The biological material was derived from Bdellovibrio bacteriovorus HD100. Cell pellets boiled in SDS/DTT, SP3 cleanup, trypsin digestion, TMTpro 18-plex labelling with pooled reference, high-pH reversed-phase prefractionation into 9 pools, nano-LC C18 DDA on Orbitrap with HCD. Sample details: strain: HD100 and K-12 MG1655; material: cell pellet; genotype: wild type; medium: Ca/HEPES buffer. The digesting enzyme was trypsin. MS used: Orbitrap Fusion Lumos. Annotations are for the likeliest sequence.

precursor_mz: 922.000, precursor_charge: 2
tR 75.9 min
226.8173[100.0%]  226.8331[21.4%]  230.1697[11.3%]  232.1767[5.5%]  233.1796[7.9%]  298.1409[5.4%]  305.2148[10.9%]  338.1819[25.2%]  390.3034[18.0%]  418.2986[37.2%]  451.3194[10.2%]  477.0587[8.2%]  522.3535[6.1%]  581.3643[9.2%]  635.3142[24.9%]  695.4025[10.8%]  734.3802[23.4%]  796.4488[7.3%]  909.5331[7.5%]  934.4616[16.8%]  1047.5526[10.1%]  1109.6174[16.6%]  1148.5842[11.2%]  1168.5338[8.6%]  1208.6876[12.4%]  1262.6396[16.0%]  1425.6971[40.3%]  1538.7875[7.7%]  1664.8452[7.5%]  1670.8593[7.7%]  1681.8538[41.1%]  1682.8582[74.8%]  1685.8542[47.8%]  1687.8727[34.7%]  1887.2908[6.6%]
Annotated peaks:
mz,ion
338.1819,y2 +YR
635.3142,y5 +PAE
734.3802,y6 +V
934.4616,y8 +AE
1047.5526,y9 +L
1148.5842,y10 +T
1262.6396,y11 +N
1425.6971,y12 +Y
418.2986,b1 +[+304.2071]-I
581.3643,b2 +Y
695.4025,b3 +N
796.4488,b4 +T
909.5331,b5 +L
1109.6174,b7 +AE
1208.6876,b8 +V
390.3034,a1
298.1409,internal-PAE
305.2148,tag ion
Matches:
* [+304.2071]-IYNTLAEVPAEYR, 99%
Molecular formula: C78[13C]7H132N18[15N]2O25
Theoretical neutral mass: 1841.9848 Da
Backbone bonds with an ion: 8 of 12
Source protein: CoA-binding domain-containing protein (Bd3659, Q6MH94)
Order not shown by the fragments: A6-E7, P9-E11, Y12-R13